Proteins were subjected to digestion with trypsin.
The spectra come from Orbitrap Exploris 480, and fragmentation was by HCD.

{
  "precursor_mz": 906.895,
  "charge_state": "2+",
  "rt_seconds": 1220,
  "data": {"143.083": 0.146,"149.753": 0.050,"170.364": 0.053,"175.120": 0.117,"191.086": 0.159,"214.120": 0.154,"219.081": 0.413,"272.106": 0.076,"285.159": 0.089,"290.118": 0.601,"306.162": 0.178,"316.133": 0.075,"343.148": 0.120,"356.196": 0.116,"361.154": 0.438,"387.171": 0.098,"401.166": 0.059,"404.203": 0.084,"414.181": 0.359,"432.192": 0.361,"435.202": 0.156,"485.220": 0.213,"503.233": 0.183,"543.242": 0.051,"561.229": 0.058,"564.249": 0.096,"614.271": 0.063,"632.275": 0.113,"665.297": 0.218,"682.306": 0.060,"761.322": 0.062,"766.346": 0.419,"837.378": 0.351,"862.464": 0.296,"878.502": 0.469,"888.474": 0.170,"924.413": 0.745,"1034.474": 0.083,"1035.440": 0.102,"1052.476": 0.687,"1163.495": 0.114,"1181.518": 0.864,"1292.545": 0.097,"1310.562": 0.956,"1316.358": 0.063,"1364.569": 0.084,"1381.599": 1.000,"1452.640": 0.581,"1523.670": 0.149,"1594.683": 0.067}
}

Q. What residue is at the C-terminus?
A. It is arginine (R).

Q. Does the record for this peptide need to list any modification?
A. Yes. To report: deamidation on Q15.

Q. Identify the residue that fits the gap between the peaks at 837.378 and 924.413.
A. The gap equals 87.035 and corresponds to serine (S), which has a residue mass of 87.032.

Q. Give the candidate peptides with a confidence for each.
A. SMAAAAEEQSATTEQ[Deamidated]MR (99%)

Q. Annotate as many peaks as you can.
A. 1381.599 = y12+ | 1310.562 = y11+ | 1181.518 = y10+ | 924.413 = y8+ | 1052.476 = y9+ | 290.118 = b3+ | 1452.640 = y13+ | 361.154 = b4+ | 766.346 = y6+ | 219.081 = b2+ | 432.192 = b5+ | 414.181 = b5-H2O+ | 837.378 = y7+ | 665.297 = y5+ | 485.220 = b6-H2O+ | 503.233 = b6+ | 306.162 = y2+ | 191.086 = a2+ | 435.202 = y3+ | 214.120 = int. AAA | 1523.670 = y14+ | 143.083 = int. AA | 343.148 = b4-H2O+ | 175.120 = y1+ | 1163.495 = y10-H2O+ | 632.275 = b7+ | 1035.440 = y9-NH3+ | 1292.545 = y11-H2O+ | 564.249 = y4+ | 285.159 = int. AAAA | 1364.569 = y12-NH3+ | 1034.474 = y9-H2O+ | 272.106 = b3-H2O+ | 614.271 = b7-H2O+ | 761.322 = b8+ | 682.306 = y12-H2O++ | 401.166 = int. AAEE

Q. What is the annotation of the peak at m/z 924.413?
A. The m/z 924.413 peak is y8+, meaning the last 8 residues (SATTEQMR), charge 1+.